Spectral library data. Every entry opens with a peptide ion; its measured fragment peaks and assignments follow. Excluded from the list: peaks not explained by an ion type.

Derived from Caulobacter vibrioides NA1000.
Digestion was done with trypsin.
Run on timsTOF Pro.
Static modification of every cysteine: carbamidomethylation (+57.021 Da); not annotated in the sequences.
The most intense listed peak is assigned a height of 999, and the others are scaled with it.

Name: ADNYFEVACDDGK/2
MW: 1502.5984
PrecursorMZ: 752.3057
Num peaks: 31
301.12 198 b3
311.14 55 internal YF
319.16 63 y3
393.14 41 internal DNY
425.18 65 internal NYF
434.19 166 y4
436.18 413 a4
446.17 45 b4-H2O
464.18 370 b4
540.21 34 internal DNYF
576.21 46 y5-H2O
583.25 145 a5
593.23 39 b5-H2O
594.22 591 y5
611.25 253 b5
647.25 64 y6-H2O
665.25 876 y6
712.29 54 a6
723.26 127 b6-NH3
740.29 106 b6
764.32 707 y7
811.36 62 a7
822.33 116 b7-NH3
839.36 137 b7
875.36 87 y8-H2O
893.37 751 y8
910.40 39 b8
1040.43 999 y9
1203.50 210 y10
1317.54 143 y11
1503.60 193 parent
Match probability: 99%

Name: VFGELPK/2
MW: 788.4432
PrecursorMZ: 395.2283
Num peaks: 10
219.15 89 a2
226.16 118 y2-H2O
244.17 539 y2
272.16 54 y5^2
316.13 68 internal FGE-H2O
334.14 552 internal FGE
357.25 161 y3
486.29 157 y4
543.31 999 y5
690.38 661 y6
Match probability: 99%

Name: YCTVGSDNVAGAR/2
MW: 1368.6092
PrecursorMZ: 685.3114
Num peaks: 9
324.10 371 b2
425.15 804 b3
506.21 298 b4-H2O
603.78 748 y12^2
702.34 324 y7
789.38 801 y8
846.40 999 y9
945.48 354 y10
1046.52 874 y11
Match probability: 99%